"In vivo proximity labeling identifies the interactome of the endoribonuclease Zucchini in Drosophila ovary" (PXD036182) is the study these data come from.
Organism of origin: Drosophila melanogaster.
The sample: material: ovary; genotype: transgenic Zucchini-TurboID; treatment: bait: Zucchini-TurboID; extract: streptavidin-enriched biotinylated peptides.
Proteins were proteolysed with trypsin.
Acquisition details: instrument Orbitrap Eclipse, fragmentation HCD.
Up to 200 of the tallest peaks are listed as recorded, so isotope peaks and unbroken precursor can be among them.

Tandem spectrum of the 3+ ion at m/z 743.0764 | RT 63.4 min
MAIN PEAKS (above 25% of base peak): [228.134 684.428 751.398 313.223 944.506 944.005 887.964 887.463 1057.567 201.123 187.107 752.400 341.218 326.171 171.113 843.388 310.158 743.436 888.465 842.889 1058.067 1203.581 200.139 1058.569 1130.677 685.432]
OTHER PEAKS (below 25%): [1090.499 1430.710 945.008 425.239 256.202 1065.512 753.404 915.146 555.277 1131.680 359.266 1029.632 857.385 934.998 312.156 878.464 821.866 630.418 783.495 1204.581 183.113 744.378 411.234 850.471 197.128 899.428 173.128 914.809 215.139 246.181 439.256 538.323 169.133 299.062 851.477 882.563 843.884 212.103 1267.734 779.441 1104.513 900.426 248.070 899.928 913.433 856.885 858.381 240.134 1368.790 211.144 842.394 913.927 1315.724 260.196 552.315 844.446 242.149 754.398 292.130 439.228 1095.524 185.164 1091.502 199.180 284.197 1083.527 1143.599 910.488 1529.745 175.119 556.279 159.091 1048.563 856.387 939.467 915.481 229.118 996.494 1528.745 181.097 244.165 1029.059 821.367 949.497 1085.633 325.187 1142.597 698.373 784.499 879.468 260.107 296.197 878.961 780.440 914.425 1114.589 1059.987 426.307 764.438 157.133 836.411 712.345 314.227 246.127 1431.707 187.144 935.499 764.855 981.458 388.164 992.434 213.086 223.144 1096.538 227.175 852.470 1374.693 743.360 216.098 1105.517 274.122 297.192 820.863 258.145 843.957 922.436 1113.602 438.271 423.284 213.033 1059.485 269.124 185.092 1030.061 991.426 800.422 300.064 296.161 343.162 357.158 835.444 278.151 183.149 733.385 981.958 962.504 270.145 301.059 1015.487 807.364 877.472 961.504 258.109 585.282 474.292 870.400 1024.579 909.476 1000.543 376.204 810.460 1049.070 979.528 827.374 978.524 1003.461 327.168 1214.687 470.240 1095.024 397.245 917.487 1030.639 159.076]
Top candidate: IGGILSC[Carbamidomethyl]GTTHTFVVPLDLVK
Assignment confidence: 99%
Could also be: none found
Mods: carbamidomethylation on C7
Chemical formula: C101H167N25O29S
Share of listed intensity explained: 36%
Species: Drosophila melanogaster
Termini: one end was not made by the enzyme
Order not shown by the fragments: S6-T9, P16-L17, V20-K21
What each peak is:
228.13 b3
684.43 y6
313.22 a4
944.51 y17++ isotope
944.01 y17++
887.96 y16++ isotope
887.46 y16++
1057.57 y20++
341.22 b4
326.17 internal PLD
171.11 b2
888.47 y16++ 2nd isotope
1058.07 y20++ isotope
200.14 a3
1058.57 y20++ 2nd isotope
1130.68 y10
685.43 y6 isotope
945.01 y17++ 2nd isotope
425.24 internal VPLD
1131.68 y10 isotope
359.27 y3
1029.63 y9
878.46 y16-H2O++
783.50 y7
246.18 y2
439.26 internal PLDL
538.32 internal PLDLV
882.56 y8
1267.73 y11
1368.79 y12
284.20 internal GIL
1048.56 y20-H2O++
1029.06 y19++
784.50 y7 isotope
879.47 y16-H2O++ 2nd isotope
296.20 internal VVP
878.96 y16-H2O++ isotope
314.23 a4 isotope
877.47 b17++
474.29 y4
1000.54 y18++
1049.07 y20-H2O++ isotope
1030.64 y9 isotope